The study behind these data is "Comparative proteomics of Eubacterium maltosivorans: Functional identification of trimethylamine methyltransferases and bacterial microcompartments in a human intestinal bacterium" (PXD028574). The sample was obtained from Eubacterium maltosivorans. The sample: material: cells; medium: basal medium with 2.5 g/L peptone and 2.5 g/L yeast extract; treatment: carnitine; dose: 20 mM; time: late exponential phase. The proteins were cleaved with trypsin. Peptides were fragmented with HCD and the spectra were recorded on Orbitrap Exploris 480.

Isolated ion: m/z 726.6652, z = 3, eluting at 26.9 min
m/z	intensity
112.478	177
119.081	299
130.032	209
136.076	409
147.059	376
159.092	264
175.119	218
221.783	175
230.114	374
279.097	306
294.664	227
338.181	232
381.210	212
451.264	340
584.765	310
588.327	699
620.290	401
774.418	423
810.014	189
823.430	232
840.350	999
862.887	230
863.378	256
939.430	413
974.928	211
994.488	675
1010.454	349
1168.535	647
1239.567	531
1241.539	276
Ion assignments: 136.076 [immonium Y], 159.092 [immonium W], 175.119 [y1], 230.114 [b2], 294.664 [y4^2], 338.181 [y2], 451.264 [y3], 584.765 [y8^2], 588.327 [y4], 620.290 [y9^2], 774.418 [y5], 840.350 [b8], 862.887 [y14^2], 939.430 [b9], 974.928 [y16^2], 994.488 [y7], 1010.454 [b10], 1168.535 [y8], 1239.567 [y9], 1241.539 [b12]
Interpretation: TQSHEADAVAC[Propionamide]GYWHLYR (confidence 90%)
Chemical formula: C96H136N28O29S; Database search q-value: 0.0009; Residues the ladder does not order: T1-Q2, S3-H4, E5-A8